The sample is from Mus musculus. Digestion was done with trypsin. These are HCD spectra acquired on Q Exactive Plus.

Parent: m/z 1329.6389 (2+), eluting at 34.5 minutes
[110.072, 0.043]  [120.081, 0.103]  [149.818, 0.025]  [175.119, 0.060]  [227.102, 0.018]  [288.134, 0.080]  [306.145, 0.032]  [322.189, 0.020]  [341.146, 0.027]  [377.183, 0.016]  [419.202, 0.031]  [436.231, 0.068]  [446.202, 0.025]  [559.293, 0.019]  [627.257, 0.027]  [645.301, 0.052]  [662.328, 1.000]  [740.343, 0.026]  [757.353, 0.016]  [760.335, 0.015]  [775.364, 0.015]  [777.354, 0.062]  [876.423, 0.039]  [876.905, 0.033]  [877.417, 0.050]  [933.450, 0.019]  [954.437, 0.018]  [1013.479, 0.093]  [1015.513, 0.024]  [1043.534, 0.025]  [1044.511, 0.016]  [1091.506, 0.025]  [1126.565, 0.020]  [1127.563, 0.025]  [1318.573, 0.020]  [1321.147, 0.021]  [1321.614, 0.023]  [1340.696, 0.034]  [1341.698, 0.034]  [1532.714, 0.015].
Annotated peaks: 175.119 = y1; 322.189 = y2; 436.231 = y3; 662.328 = y5; 777.354 = y6; 876.423 = y7; 1013.479 = y8; 1126.565 = y9; 1340.696 = y10; 876.905 = y13^2+; 933.450 = y14^2+; 306.145 = b3; 377.183 = b4; 1318.573 = b12; 1532.714 = b13; 419.202 = y3-17; 645.301 = y5-17; 760.335 = y6-17; 288.134 = b3-18; 446.202 = b5-18; 559.293 = b6-18; 775.364 = b8-18; 227.102 = internal-PE; 341.146 = internal-PEN; 627.257 = internal-HC(cam)DK(hib); 110.072 = imm(H); 120.081 = imm(F); 1127.563 = y9 isotope; 1341.698 = y10 isotope
Suggested sequence: GTFASLSELHC(cam)DK(hib)LHVDPENFR
Reliability: fairly confident, 90%
Not ruled out: none in contention
Elemental formula: C116H176N32O38S
Theoretical neutral mass: 2657.2544 Da
Bond coverage: 13 of 21
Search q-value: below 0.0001
Measured neutral mass: 2657.263 Da
Residues the ladder does not order: G1-F3, S5-E8, H10-D12, P18-E19